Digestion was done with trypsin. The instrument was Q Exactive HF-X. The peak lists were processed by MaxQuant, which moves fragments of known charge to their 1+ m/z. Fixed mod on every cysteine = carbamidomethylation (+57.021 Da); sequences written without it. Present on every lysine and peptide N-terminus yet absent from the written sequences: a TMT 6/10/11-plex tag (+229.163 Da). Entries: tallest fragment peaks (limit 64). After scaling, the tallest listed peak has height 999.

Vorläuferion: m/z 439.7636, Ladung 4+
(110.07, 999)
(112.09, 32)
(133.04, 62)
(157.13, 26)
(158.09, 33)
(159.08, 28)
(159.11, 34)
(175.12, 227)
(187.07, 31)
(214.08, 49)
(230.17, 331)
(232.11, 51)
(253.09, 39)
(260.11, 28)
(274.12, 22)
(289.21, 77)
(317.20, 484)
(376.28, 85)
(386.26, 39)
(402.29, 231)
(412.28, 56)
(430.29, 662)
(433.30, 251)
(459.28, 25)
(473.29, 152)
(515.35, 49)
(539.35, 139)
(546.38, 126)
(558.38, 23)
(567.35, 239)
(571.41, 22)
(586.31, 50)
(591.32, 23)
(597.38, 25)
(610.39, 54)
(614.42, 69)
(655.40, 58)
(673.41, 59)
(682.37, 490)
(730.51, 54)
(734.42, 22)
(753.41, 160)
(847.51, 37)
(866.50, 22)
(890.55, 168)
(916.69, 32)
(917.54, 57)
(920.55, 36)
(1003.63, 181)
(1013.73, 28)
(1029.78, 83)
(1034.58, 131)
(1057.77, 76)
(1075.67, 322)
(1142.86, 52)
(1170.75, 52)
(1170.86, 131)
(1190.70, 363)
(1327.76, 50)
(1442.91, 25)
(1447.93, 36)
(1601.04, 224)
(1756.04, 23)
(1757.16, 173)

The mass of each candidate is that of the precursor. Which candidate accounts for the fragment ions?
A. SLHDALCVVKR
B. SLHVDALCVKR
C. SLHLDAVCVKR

Option A.

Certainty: 0.99
Marked peaks: 110.07 (Imm-H), 430.29 (b2), 682.37 (b4), 317.20 (b1), 230.17 (cleaved tag), 567.35 (b3), 402.29 (a2), 175.12 (y1), 1003.63 (y6), 890.55 (y5), 753.41 (b5), 539.35 (a3), 289.21 (a1), 614.42 (y3-NH3), 133.04 (Imm-C(cam)), 412.28 (b2-H2O), 730.51 (y4), 232.11 (int. CV-CO), 515.35 (y2-NH3), 253.09 (int. HD), 158.09 (y1-NH3), 112.09 (Imm-R-NH3), 187.07 (int. DA), 260.11 (int. CV), 159.08 (int. DA-CO), 1756.04 (parent), 866.50 (b6), 274.12 (int. LC)